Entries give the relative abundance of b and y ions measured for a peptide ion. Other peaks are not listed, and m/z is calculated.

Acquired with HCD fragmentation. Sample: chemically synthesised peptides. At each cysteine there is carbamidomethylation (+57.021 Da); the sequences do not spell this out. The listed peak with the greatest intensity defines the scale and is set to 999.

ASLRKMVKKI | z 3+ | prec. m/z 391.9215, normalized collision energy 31
(132.102 166) y1;(159.076 155) b2;(244.184 22) y4^2;(260.197 522) y2;(309.704 44) y5^2;(344.202 133) b6^2;(388.292 166) y3;(393.736 33) b7^2;(428.262 89) b4;(451.802 144) y7^2;
(457.784 300) b8^2;(508.344 455) y8^2;(521.831 300) b9^2;(551.860 999) y9^2;(556.357 211) b5;(786.465 144) b7;(914.560 200) b8

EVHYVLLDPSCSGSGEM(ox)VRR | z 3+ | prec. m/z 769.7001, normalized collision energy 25
(175.119 20) y1;(289.166 20) y4^2;(366.177 280) b3;(529.241 170) b4;(628.309 100) b5;(669.798 999) y12^2;(727.312 110) y13^2;(741.393 120) b6;(783.854 180) y14^2;(840.396 310) y15^2;
(854.477 30) b7;(889.930 430) y16^2;(969.504 130) b8;(971.461 420) y17^2;(988.940 30) b18^2;(1039.991 50) y18^2

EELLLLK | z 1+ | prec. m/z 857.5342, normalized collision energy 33
(147.113 120) y1;(259.092 470) b2;(260.197 190) y2;(372.177 999) b3;(373.281 250) y3;(485.261 559) b4;(486.365 130) y4;(598.345 170) b5;(599.449 70) y5;(711.429 20) b6;
(728.492 10) y6

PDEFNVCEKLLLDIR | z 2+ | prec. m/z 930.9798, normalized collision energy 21
(175.119 50) y1;(288.203 999) y2;(342.130 20) b3;(403.230 80) y3;(489.198 60) b4;(516.314 60) y4;(603.241 20) b5;(629.398 30) y5;(702.309 110) b6;(742.482 40) y6;
(760.419 90) y12^2;(824.940 470) y13^2;(870.577 80) y7;(991.383 30) b8;(1119.478 30) b9;(1159.650 110) y9;(1345.646 20) b11;(1458.730 30) b12;(1573.757 310) b13